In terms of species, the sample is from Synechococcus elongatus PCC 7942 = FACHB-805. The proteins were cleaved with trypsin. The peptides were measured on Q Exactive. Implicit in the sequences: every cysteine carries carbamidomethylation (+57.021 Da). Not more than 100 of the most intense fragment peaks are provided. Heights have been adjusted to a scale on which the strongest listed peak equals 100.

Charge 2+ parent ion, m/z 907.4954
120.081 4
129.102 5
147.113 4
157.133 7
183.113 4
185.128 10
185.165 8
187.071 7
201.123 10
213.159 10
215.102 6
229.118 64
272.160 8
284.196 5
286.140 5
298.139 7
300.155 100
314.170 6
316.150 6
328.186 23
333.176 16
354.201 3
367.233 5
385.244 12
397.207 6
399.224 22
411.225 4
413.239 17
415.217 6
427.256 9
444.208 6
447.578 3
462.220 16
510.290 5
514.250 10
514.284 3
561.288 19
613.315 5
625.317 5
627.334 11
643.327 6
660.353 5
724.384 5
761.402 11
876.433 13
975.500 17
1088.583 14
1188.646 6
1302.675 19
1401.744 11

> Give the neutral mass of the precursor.
Taking the proton mass 1.00728 off the m/z and then multiplying by 2 gives 1812.976 Da.

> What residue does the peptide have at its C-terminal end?
Lysine, written K.

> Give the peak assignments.
147.113 y1 +K | 333.176 y3 +GE | 462.220 y4 +E | 561.288 y5 +V | 660.353 y6 +V | 761.402 y7 +T | 876.433 y8 +D | 975.500 y9 +V | 1088.583 y10 +I | 1302.675 y12 +DV | 1401.744 y13 +V | 229.118 b2 +ID | 300.155 b3 +A | 413.239 b4 +L | 627.334 b6 +VD | 129.102 y1-H2O | 316.150 y3-NH3 | 444.208 y4-H2O | 643.327 y6-NH3 | 201.123 a2 | 272.160 a3 | 385.244 a4 | 157.133 int(AL-CO) | 185.128 int(AL) | 185.165 int(LV-CO) | 187.071 int(DA) | 213.159 int(LV) | 215.102 int(VD) | 284.196 int(ALV) | 286.140 int(VEG) | 314.170 int(VDV) | 328.186 int(LVD) | 399.224 int(DALV) | 415.217 int(VDTV) | 427.256 int(LVDV)

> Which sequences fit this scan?
IDALVDVIVDTVVEGEK (confidence 99%)

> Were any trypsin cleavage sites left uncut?
No missed sites.